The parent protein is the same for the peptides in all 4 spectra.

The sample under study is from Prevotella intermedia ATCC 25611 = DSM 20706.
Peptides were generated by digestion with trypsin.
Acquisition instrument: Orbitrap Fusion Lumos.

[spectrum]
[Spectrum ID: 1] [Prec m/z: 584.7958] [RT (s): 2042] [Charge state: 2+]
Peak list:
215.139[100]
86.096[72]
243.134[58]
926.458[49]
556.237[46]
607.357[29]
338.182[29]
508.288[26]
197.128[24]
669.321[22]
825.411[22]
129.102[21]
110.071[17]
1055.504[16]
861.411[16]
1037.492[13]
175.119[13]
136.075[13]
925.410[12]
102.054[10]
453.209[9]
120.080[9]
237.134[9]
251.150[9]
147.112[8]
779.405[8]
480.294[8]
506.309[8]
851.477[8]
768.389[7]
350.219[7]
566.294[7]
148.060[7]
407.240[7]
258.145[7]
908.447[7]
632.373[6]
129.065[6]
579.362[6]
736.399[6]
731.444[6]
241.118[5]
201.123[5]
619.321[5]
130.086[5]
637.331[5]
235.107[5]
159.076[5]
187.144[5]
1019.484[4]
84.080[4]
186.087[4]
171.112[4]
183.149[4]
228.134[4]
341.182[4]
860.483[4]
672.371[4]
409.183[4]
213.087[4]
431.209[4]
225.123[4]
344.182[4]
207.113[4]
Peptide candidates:
1. IETGVIHVGDE	confident, 99%
Annotation:
m/z 86.096: imm. L/I
m/z 102.054: imm. E
m/z 110.071: imm. H
m/z 148.060: y(1)
m/z 159.076: TG internal
m/z 215.139: a(2)
m/z 225.123: b(2)-H2O
m/z 237.134: HV internal
m/z 243.134: b(2)
m/z 251.150: IH internal
m/z 258.145: TGV internal
m/z 344.182: b(3)
m/z 350.219: VIH internal
m/z 407.240: GVIH internal
m/z 409.183: HVGD internal
m/z 556.237: y(5)
m/z 669.321: y(6)
m/z 768.389: y(7)
m/z 825.411: y(8)
m/z 908.447: y(9)-H2O
m/z 926.458: y(9)
m/z 1037.492: y(10)-H2O
m/z 1055.504: y(10)

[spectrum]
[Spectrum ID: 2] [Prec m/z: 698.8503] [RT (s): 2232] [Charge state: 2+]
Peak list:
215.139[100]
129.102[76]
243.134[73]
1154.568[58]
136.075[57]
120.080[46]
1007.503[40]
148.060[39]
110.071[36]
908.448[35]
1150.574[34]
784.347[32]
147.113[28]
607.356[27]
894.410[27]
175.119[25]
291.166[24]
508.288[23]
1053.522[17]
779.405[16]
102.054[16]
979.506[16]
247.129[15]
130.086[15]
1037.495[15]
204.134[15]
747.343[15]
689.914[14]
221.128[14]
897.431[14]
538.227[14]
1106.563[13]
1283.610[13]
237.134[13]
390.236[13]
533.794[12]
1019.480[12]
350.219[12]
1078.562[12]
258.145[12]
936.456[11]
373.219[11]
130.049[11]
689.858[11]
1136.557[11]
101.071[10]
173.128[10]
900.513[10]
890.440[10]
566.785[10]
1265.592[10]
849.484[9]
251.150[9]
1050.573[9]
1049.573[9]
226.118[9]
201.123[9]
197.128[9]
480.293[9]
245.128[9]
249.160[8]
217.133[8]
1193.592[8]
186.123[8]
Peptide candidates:
1. IETGVIHVGDEVE	confident, 99%
Annotation:
m/z 102.054: imm. E
m/z 110.071: imm. H
m/z 130.049: y(1)-H2O
m/z 148.060: y(1)
m/z 215.139: a(2)
m/z 243.134: b(2)
m/z 247.129: y(2)
m/z 258.145: TGV internal
m/z 350.219: VIH internal
m/z 566.785: b(11)-H2O^2
m/z 784.347: y(7)
m/z 849.484: b(8)
m/z 897.431: y(8)
m/z 1053.522: y(10)
m/z 1136.557: y(11)-H2O
m/z 1150.574: b(11)
m/z 1154.568: y(11)
m/z 1265.592: y(12)-H2O
m/z 1283.610: y(12)

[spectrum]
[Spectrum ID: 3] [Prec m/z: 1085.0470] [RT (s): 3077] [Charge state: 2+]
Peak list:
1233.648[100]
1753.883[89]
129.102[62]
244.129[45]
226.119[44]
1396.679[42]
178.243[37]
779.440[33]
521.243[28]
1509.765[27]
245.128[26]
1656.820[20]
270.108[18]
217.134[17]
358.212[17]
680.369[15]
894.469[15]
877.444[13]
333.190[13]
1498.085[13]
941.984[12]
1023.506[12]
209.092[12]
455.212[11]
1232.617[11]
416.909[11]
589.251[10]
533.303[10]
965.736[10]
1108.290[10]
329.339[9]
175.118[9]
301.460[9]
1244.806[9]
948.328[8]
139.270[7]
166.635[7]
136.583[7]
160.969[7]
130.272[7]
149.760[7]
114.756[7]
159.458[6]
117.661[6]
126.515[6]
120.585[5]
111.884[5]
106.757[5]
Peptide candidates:
1. ATDKPFLM(diox)PIEDVFSITGR	probable, 90%
Annotation:
m/z 175.118: y(1)
m/z 217.134: PF-CO internal
m/z 244.129: DK internal
m/z 245.128: PF internal
m/z 270.108: b(3)-H2O
m/z 333.190: y(3)
m/z 358.212: PFL internal
m/z 455.212: PIED internal
m/z 521.243: PFLM(diox) internal
m/z 533.303: y(5)
m/z 680.369: y(6)
m/z 779.440: y(7)
m/z 877.444: y(15)^2
m/z 894.469: y(8)
m/z 1023.506: y(9)
m/z 1233.648: y(11)
m/z 1396.679: y(12)
m/z 1509.765: y(13)
m/z 1656.820: y(14)
m/z 1753.883: y(15)

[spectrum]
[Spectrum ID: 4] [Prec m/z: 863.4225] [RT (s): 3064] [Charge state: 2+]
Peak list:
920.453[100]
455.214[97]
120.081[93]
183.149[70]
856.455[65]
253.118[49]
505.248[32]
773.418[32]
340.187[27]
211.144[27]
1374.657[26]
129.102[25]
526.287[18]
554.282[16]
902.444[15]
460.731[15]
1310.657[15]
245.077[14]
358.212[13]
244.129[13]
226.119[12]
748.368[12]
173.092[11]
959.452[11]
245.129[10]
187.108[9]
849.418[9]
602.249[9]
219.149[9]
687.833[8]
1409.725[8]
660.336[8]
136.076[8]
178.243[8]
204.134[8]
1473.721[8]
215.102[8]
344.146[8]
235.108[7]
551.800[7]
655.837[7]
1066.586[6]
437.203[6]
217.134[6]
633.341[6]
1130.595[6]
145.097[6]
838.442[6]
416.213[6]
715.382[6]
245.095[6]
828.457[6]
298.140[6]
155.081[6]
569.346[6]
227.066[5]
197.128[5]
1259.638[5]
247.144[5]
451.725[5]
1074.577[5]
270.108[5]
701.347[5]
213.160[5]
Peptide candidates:
1. ATDKPFLM(ox)PIEDVFS	confident, 99%
Annotation:
m/z 120.081: imm. F
m/z 145.097: a(2)
m/z 155.081: b(2)-H2O
m/z 173.092: b(2)
m/z 235.108: y(2)-H2O
m/z 253.118: y(2)
m/z 270.108: b(3)-H2O
m/z 340.187: PIE internal
m/z 344.146: EDV internal
m/z 358.212: PFL internal
m/z 416.213: b(4)
m/z 451.725: b(8)-H2O^2
m/z 455.214: PIED internal
m/z 460.731: b(8)^2
m/z 505.248: PFLM(ox) internal
m/z 554.282: PIEDV internal
m/z 660.336: b(6)
m/z 687.833: b(12)^2
m/z 701.347: PIEDVF internal
m/z 715.382: PFLM(ox)PI internal
m/z 773.418: b(7)
m/z 856.455: b(8)-CH4SO
m/z 902.444: b(8)-H2O
m/z 920.453: b(8)
m/z 1066.586: b(10)-CH4SO
m/z 1130.595: b(10)
m/z 1259.638: b(11)
m/z 1310.657: b(12)-CH4SO
m/z 1374.657: b(12)
m/z 1409.725: b(13)-CH4SO
m/z 1473.721: b(13)

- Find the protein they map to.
  Elongation factor Tu (tuf, A0A2G9IHV0).

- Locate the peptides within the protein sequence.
  ATDKPFLMPIEDVFS (207-221), ATDKPFLMPIEDVFSITGR (207-225), IETGVIHVGDE (233-243), IETGVIHVGDEVE (233-245).

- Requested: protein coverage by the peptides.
  The coverage comes to 32 of 396 residues, or 8%.